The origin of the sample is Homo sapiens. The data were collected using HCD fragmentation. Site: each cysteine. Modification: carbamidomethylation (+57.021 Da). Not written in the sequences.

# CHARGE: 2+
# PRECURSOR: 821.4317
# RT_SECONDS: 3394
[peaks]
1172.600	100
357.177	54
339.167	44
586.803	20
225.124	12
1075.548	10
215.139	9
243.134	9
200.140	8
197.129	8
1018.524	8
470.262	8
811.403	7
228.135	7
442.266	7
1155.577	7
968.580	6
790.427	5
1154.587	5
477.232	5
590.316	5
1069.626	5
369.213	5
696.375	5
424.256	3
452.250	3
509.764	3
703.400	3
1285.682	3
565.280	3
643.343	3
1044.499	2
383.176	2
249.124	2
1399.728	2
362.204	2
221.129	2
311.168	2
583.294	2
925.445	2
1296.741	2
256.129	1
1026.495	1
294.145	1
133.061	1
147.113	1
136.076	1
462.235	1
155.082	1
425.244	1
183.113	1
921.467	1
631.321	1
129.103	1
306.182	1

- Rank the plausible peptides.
  EINLPGPMSLIDNTK
Probability: 99%
Could also be: -

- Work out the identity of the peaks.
  129.103 = y1-H2O; 147.113 = y1; 155.082 = internal PG; 200.140 = internal IN-CO; 215.139 = a2; 225.124 = b2-H2O; 228.135 = internal IN; 243.134 = b2; 339.167 = b3-H2O; 357.177 = b3; 362.204 = y3; 383.176 = internal PGPM; 442.266 = a4; 452.250 = b4-H2O; 470.262 = b4; 477.232 = y4; 509.764 = y9^2+; 583.294 = internal PGPMSL; 586.803 = y11^2+; 590.316 = y5; 643.343 = y12^2+; 703.400 = y6; 790.427 = y7; 921.467 = y8; 1018.524 = y9; 1075.548 = y10; 1154.587 = y11-H2O; 1155.577 = y11-NH3; 1172.600 = y11; 1285.682 = y12; 1399.728 = y13

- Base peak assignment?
  The ion y11 gives the peak at m/z 1172.600; it corresponds to the last 11 residues (PGPMSLIDNTK), charge 1+.

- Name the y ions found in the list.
  y1, y3, y4, y5, y6, y7, y8, y9, y10, y11, y12 and y13.

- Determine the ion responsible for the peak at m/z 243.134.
  Identity of m/z 243.134: b2 - the first 2 residues (EI), charge 1+.

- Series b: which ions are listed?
  b2, b3 and b4.